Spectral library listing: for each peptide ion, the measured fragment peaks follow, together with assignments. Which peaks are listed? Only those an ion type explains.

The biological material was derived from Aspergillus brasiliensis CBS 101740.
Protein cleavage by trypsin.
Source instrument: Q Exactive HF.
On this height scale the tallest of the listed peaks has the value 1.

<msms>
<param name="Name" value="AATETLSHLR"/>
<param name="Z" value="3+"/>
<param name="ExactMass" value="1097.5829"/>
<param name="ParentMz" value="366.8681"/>
<peak_mz>86.097 115.086 143.082 175.119 203.102 231.096 363.713 512.292 625.374 726.423</peak_mz>
<rel>1.000 0.636 0.314 0.630 0.424 0.158 0.198 0.562 0.292 0.350</rel>
<ion>"Imm-L/I" "a2" "b2" "y1" "TE-CO internal" "TE internal" "y6 2+" "y4" "y5" "y6"</ion>
</msms>
Reliability: secure

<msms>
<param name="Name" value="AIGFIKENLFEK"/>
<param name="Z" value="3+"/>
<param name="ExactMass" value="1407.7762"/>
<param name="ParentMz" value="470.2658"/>
<peak_mz>120.081 129.102 130.086 147.112 157.133 177.102 185.128 205.096 258.144 276.156 536.298 612.836 779.388 907.483 1020.554</peak_mz>
<rel>0.402 0.452 0.078 0.148 1.000 0.195 0.144 0.122 0.179 0.062 0.050 0.211 0.155 0.205 0.068</rel>
<ion>"Imm-F" "y1-H2O" "y1-NH3" "y1" "a2" "GF-CO internal" "b2" "GF internal" "y2-H2O" "y2" "y4" "y10 2+" "y6" "y7" "y8"</ion>
</msms>
Reliability: secure